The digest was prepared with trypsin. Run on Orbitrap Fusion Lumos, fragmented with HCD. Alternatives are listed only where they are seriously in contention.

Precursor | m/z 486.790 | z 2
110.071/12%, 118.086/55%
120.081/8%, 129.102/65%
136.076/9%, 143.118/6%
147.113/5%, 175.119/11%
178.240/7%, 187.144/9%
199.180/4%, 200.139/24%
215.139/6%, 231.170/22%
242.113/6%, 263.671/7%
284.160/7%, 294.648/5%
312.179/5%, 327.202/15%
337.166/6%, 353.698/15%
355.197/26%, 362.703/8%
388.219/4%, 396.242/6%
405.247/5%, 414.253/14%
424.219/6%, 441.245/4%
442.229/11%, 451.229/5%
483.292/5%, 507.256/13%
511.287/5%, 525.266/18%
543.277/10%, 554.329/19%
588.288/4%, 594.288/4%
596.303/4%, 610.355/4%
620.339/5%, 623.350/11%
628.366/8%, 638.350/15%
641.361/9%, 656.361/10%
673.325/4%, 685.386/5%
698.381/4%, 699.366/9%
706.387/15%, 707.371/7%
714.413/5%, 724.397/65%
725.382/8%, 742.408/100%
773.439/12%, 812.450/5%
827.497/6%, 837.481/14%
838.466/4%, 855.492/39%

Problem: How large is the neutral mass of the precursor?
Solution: With 1.00728 as the proton mass, (m/z − 1.00728) × 2 = 971.565 Da.

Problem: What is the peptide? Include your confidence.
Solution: AKPSGISTIV, confident

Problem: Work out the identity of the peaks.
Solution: 118.086 is y(1), 231.170 is y(2), 773.439 is y(8), 200.139 is b(2), 441.245 is b(5), 554.329 is b(6), 641.361 is b(7), 742.408 is b(8), 855.492 is b(9), 424.219 is b(5)-NH3, 623.350 is b(7)-H2O, 312.179 is b(7)-H2O++, 724.397 is b(8)-H2O, 725.382 is b(8)-NH3, 362.703 is b(8)-H2O++, 837.481 is b(9)-H2O, 838.466 is b(9)-NH3, 714.413 is a(8), 827.497 is a(9), 187.144 is internal-TI-CO, 215.139 is internal-TI, 242.113 is internal-PSG, 355.197 is internal-PSGI, 442.229 is internal-PSGIS, 543.277 is internal-PSGIST

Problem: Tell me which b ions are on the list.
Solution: b2, b5, b6, b7, b8 and b9.